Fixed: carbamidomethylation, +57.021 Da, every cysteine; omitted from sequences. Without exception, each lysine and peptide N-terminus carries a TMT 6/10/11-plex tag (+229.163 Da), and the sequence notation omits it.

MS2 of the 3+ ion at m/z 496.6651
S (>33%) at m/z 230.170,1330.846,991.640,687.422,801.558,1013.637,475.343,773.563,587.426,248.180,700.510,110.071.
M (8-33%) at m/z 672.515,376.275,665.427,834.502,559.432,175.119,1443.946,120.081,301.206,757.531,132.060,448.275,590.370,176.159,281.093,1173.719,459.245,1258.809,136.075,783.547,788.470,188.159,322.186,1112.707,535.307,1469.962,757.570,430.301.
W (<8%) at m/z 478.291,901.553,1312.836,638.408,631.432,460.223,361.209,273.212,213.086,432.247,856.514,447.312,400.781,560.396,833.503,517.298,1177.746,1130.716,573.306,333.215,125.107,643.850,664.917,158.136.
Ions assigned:
376.275 → y1
475.343 → y2
590.370 → y3
687.422 → y4
788.470 → y5
901.553 → y6
587.426 → b1
700.510 → b2
801.558 → b3
1013.637 → b5
1112.707 → b6
783.547 → b3-H2O
559.432 → a1
672.515 → a2
773.563 → a3
213.086 → int PD
230.170 → whole tag
Peptide call: KLTPDVK - 0.99
Modifications: only the fixed ones; Calculated monoisotopic mass: 1486.9691 Da; Error: +2.9 ppm; Explained intensity: 49%; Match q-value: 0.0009; Order not shown by the fragments: none

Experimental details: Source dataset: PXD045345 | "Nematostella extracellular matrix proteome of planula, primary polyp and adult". The analysed material came from Nematostella vectensis. Conditions of this sample: material: decellularized mesoglea (extracellular matrix). The proteins were cleaved with trypsin. Instrument | Q Exactive.